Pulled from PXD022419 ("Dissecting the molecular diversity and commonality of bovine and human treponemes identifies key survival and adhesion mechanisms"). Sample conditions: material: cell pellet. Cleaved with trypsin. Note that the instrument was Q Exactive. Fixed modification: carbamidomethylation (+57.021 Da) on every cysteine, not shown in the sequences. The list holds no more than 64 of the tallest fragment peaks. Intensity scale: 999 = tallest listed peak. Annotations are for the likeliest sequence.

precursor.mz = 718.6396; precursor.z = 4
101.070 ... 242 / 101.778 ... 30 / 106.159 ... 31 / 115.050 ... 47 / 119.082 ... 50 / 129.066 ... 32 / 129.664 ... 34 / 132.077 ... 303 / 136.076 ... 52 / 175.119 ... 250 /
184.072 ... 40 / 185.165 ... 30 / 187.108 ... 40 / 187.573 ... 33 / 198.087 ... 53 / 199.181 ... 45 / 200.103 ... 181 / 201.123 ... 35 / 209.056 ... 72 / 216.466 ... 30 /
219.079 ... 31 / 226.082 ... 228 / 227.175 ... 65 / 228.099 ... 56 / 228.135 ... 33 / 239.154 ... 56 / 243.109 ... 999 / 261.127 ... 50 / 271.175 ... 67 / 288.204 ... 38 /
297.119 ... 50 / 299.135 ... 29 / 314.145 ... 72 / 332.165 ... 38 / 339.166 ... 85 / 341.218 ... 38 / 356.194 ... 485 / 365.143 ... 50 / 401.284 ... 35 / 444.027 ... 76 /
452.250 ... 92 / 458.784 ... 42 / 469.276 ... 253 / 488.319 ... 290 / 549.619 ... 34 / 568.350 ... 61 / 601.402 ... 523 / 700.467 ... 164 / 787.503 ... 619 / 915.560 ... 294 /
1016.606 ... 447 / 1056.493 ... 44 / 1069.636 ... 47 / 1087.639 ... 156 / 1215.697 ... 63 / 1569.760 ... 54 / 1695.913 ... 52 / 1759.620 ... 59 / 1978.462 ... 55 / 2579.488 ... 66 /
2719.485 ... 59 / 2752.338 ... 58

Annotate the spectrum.
| m/z | ion |
|---|---|
| 101.070 | Q immonium |
| 175.119 | y1 |
| 187.108 | int(SV) |
| 199.181 | int(IL-CO) |
| 200.103 | int(AQ) |
| 201.123 | int(LS) |
| 219.079 | int(AM(ox)) |
| 226.082 | b2-NH3 |
| 227.175 | int(IL) |
| 228.135 | int(VQ) |
| 243.109 | b2 |
| 261.127 | int(M(ox)L) |
| 271.175 | y2-NH3 |
| 288.204 | y2 |
| 314.145 | int(QAN) |
| 332.165 | int(AM(ox)L) |
| 339.166 | b3-NH3 |
| 341.218 | int(LVQ) |
| 356.194 | b3 |
| 401.284 | y3 |
| 452.250 | b4-NH3 |
| 469.276 | b4 |
| 488.319 | y4 |
| 568.350 | b5 |
| 601.402 | y5 |
| 700.467 | y6 |
| 787.503 | y7 |
| 915.560 | y8 |
| 1016.606 | y9 |
| 1069.636 | y10-H2O |
| 1087.639 | y10 |
| 1215.697 | y11 |
| 1695.913 | y16-NH3 |

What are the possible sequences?
- NQILVQSGTAM(ox)LAQANQATQSVLSLLR: firm, 99%

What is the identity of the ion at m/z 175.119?
The ion observed at m/z 175.119 is y1. It represents the last residue (R), charge 1+.

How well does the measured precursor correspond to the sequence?
Theoretical m/z 718.6394; mass error +0.3 ppm.

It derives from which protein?
Flagellar filament 33 kDa core protein (P21989, Treponema phagedenis), residues 260 to 286.

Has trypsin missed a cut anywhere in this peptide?
Count: 0.